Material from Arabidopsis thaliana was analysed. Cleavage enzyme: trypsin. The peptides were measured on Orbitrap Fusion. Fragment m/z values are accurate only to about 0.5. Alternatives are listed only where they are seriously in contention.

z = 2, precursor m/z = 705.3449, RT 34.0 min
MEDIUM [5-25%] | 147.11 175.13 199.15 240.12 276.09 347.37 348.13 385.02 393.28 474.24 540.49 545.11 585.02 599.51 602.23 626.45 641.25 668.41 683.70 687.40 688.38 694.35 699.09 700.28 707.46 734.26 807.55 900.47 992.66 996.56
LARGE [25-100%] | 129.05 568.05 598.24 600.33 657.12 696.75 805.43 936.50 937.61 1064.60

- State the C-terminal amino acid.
  Lysine [K].

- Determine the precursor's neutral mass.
  1408.675 Da, obtained as 2 × (m/z − 1.00728).

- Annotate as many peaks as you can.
  129.05	y1-H2O
147.11	y1
199.15	b2-H2O
276.09	y2
347.37	y3
474.24	b4
694.35	y6
696.75	precursor-H2O 2+
807.55	y7
936.50	y8
1064.60	y9

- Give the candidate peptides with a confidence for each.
  ESEKELFAEAEK
Chance of being right: 99%

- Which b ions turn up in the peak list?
  b4.

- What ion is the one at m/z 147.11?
  The peak at m/z 147.11 is y1: the last residue (K), charge 1+.